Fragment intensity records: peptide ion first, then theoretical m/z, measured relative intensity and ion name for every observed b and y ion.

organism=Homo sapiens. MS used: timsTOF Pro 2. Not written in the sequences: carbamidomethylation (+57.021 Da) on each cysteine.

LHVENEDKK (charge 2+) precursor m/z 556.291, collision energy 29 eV
251.150 : 100 "b2"
837.374 : 88 "b7"
479.261 : 71 "b4"
275.208 : 68 "y2"
861.431 : 60 "y7"
762.363 : 51 "y6"
633.320 : 46 "y5"
722.347 : 46 "b6"
350.219 : 43 "b3"
390.235 : 42 "y3"
998.490 : 35 "y8"
965.469 : 30 "b8"
593.304 : 21 "b5"
519.277 : 8 "y4"

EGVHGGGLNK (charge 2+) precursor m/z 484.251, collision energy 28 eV
545.304 : 100 "y6"
682.363 : 99 "y7"
707.347 : 78 "b8"
594.263 : 47 "b7"
821.390 : 40 "b9"
423.199 : 29 "b4"
537.242 : 28 "b6"
261.156 : 24 "y2"
488.283 : 20 "y5"
480.220 : 18 "b5"
431.261 : 9 "y4"
838.453 : 6 "y9"
286.140 : 5 "b3"
374.240 : 4 "y3"
781.432 : 4 "y8"

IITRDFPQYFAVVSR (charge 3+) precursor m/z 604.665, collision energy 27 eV
678.393 : 100 "y6"
531.325 : 83 "y5"
460.288 : 56 "y4"
793.410 : 36 "y13++"
841.457 : 35 "y7"
971.531 : 35 "b8"
422.240 : 33 "b7++"
533.788 : 32 "y9++"
300.179 : 31 "b5++"
421.232 : 30 "y7++"
567.801 : 30 "b9++"
676.854 : 25 "b11++"
746.420 : 25 "b6"
849.952 : 25 "y14++"
373.713 : 25 "b6++"
227.175 : 24 "b2"
1134.594 : 24 "b9"
361.219 : 23 "y3"
641.335 : 16 "b10++"
599.351 : 16 "b5"
1066.568 : 16 "y9"
726.388 : 14 "b12++"
969.515 : 12 "y8"
486.269 : 11 "b8++"
843.472 : 9 "b7"
1352.700 : 7 "b11"

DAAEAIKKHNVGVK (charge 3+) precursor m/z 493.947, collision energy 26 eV
647.385 : 100 "y12++"
611.867 : 43 "y11++"
547.346 : 31 "y10++"
781.468 : 22 "y7"
455.285 : 20 "y8++"
653.373 : 14 "y6"
682.904 : 12 "y13++"
258.108 : 11 "b3"
539.786 : 11 "b10++"
327.190 : 10 "y6++"
402.271 : 10 "y4"
387.151 : 9 "b4"
516.314 : 9 "y5"
617.831 : 9 "b12++"
303.203 : 9 "y3"
458.188 : 8 "b5"
511.827 : 8 "y9++"
571.272 : 8 "b6"
667.365 : 8 "b13++"
482.764 : 7 "b9++"
827.462 : 6 "b8"
589.320 : 6 "b11++"
909.563 : 5 "y8"
964.521 : 3 "b9"

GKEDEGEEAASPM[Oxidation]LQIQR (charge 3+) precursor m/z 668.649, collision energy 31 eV
451.250 : 100 "y7++"
901.492 : 59 "y7"
494.766 : 46 "y8++"
674.272 : 43 "b13++"
945.380 : 42 "b9"
508.712 : 42 "b10++"
1016.417 : 41 "b10"
845.391 : 40 "y15++"
552.228 : 37 "b11++"
874.342 : 36 "b8"
988.524 : 31 "y8"
745.300 : 24 "b7"
416.262 : 21 "y3"
1103.449 : 16 "b11"
657.404 : 15 "y5"
804.440 : 7 "y6"

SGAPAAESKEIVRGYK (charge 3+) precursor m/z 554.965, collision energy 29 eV
724.399 : 100 "y13++"
675.872 : 61 "y12++"
640.354 : 47 "y11++"
864.494 : 42 "y7"
540.314 : 35 "y9++"
759.917 : 28 "y14++"
992.589 : 26 "y8"
622.367 : 24 "y5"
1079.621 : 11 "y9"

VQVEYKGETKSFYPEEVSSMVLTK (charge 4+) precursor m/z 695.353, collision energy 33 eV
864.486 : 100 "y8"
957.960 : 74 "b16++"
765.417 : 65 "y7"
1162.610 : 59 "b10"
374.205 : 53 "b6++"
228.134 : 53 "b2"
497.268 : 50 "y9++"
1016.501 : 50 "y18++"
1080.548 : 50 "y19++"
765.381 : 46 "y13++"
828.917 : 43 "b14++"
610.316 : 42 "y11++"
893.438 : 42 "b15++"
993.529 : 42 "y9"
1007.494 : 42 "b17++"
872.945 : 40 "y15++"
678.385 : 39 "y6"
933.468 : 36 "b8"
780.391 : 31 "b13++"
591.353 : 26 "y5"
1094.526 : 22 "b19++"
1122.571 : 18 "y10"

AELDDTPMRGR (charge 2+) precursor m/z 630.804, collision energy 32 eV
544.225 : 100 "b5"
832.409 : 87 "y7"
429.198 : 79 "b4"
616.335 : 74 "y5"
645.273 : 74 "b6"
1029.467 : 48 "b9"
232.140 : 45 "y2"
1086.488 : 40 "b10"
717.382 : 38 "y6"
947.436 : 31 "y8"

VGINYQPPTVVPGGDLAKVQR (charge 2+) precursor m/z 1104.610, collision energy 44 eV
1040.585 : 100 "y10"
547.287 : 78 "b5"
675.346 : 71 "b6"
772.399 : 58 "b7"
1139.653 : 55 "y11"
714.462 : 40 "y6"

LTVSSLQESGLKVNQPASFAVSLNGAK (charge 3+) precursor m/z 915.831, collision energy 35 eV
622.348 : 100 "b12++"
645.346 : 90 "y13++"
876.978 : 87 "b17++"
944.518 : 80 "y19++"
1009.039 : 72 "y20++"
581.317 : 67 "y12++"
688.399 : 67 "y7"
1064.573 : 67 "y11"
671.882 : 66 "b13++"
601.356 : 65 "b6"
728.904 : 64 "b14++"
858.457 : 62 "b8"
872.491 : 59 "y17++"
215.139 : 58 "b2"
759.436 : 57 "y8"
901.002 : 57 "y18++"
1216.643 : 57 "y24++"
906.504 : 52 "y9"
1129.611 : 51 "y22++"
1342.758 : 51 "b13"
702.367 : 50 "y14++"
488.271 : 49 "b5"
1173.127 : 47 "y23++"
389.214 : 44 "y4"
1002.510 : 42 "b10"
945.489 : 39 "b9"
1079.081 : 37 "b21++"
1403.728 : 25 "y14"
751.902 : 24 "y15++"
589.330 : 22 "y6"
815.949 : 21 "y16++"
1073.069 : 21 "y21++"
729.414 : 19 "b7"
792.933 : 19 "b15++"
1161.626 : 19 "y12"
993.536 : 10 "y10"
1115.594 : 10 "b11"

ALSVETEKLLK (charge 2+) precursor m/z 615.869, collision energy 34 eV
860.509 : 100 "y7"
731.466 : 62 "y6"
272.160 : 61 "b3"
1046.609 : 57 "y9"
959.577 : 33 "y8"
630.419 : 24 "y5"
501.376 : 23 "y4"
971.541 : 20 "b9"
858.457 : 20 "b8"
730.362 : 19 "b7"
260.197 : 15 "y2"
373.281 : 13 "y3"
601.319 : 8 "b6"
1084.625 : 7 "b10"

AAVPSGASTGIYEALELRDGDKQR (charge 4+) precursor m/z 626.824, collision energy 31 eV
715.373 : 100 "y12++"
494.270 : 91 "y8++"
1083.543 : 81 "y20++"
558.791 : 69 "y9++"
796.905 : 58 "y13++"
1040.027 : 58 "y19++"
431.272 : 58 "y3"
615.333 : 57 "y10++"
932.482 : 56 "y16++"
650.852 : 54 "y11++"
603.321 : 50 "y5"
874.449 : 47 "y7"
975.998 : 43 "y17++"
853.447 : 40 "y14++"
799.394 : 23 "b10"
718.348 : 11 "y6"
881.958 : 8 "y15++"

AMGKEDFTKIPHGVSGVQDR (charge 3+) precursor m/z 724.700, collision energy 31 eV
756.387 : 100 "b14++"
817.416 : 95 "y8"
678.342 : 91 "b12++"
526.268 : 83 "y10++"
517.273 : 71 "y4"
770.915 : 68 "y14++"
517.244 : 67 "b5"
582.810 : 64 "y11++"
561.287 : 60 "b10++"
828.429 : 59 "y15++"
999.491 : 55 "b19++"
985.508 : 54 "y18++"
760.395 : 53 "y7"
880.387 : 52 "b8"
892.950 : 50 "y16++"
1008.482 : 50 "b9"
954.475 : 49 "y9"
779.339 : 45 "b7"
574.294 : 40 "y5"
661.326 : 39 "y6"
1051.528 : 31 "y10"
697.381 : 28 "y13++"
632.271 : 24 "b6"
1121.566 : 10 "b10"

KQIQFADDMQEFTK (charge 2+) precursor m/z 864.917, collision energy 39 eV
1084.462 : 100 "y9"
498.303 : 99 "b4"
783.371 : 80 "y6"
898.398 : 70 "y7"
1359.589 : 69 "y11"
524.271 : 67 "y4"
257.161 : 63 "b2"
370.245 : 56 "b3"
1077.503 : 56 "b9"
645.372 : 29 "b5"
831.436 : 26 "b7"
1013.424 : 24 "y8"
716.409 : 23 "b6"
1334.604 : 15 "b11"
1231.530 : 14 "y10"
395.229 : 13 "y3"
1205.562 : 13 "b10"
1582.721 : 13 "b13"
652.330 : 12 "y5"
946.463 : 12 "b8"
1472.673 : 12 "y12"